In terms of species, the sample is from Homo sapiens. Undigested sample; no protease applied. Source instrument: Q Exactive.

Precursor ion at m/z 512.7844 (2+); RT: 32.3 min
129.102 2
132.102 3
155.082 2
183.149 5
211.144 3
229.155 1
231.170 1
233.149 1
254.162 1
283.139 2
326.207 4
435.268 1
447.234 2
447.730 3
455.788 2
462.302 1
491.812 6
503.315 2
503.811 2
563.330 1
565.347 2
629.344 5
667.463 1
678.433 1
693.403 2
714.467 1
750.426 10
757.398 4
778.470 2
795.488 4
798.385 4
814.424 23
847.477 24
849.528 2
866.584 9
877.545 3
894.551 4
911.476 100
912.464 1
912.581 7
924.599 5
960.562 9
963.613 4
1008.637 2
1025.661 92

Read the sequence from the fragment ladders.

The precursor appears at m/z 512.7844 with charge 2+; its neutral mass is 1023.554 Da.

Reading the y ions from the C-terminus, with water plus a proton (19.018) as the start:
y1 132.102: +113.084 = L/I
y2 229.155: +97.053 = P
y3 326.207: +97.052 = P
y5 629.344: +303.137 = possibly M(+15.99) + R (order not shown)
y6 757.398: +128.054 = Q
y7 814.424: +57.026 = G
y8 911.476: +97.052 = P
The gap from the last y ion to the whole peptide (MH+) is 113.09, which corresponds to L/I

Putting the steps together: LPGQ<303.137>PPL. This is not a full sequence. L is written for L/I.

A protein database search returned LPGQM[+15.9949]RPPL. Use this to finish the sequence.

Gap 303.137 -> M[+15.9949]R (303.137)
Total: 1023.554 Da calculated, 1023.554 Da from the precursor.

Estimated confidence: 99%
Interpreted peaks:
- y1, 132.102
- y2, 229.155
- y3, 326.207
- y5, 629.344
- y6, 757.398
- y7, 814.424
- y8, 911.476
- b2, 211.144
- b8^2, 447.234
- y5-CH4SO, 565.347
- y6-CH4SO, 693.403
- y7-CH4SO, 750.426
- y8-CH4SO, 847.477
- y8-NH3^2, 447.730
- a2, 183.149
- internal PG, 155.082
- internal RP, 254.162
- internal PGQ, 283.139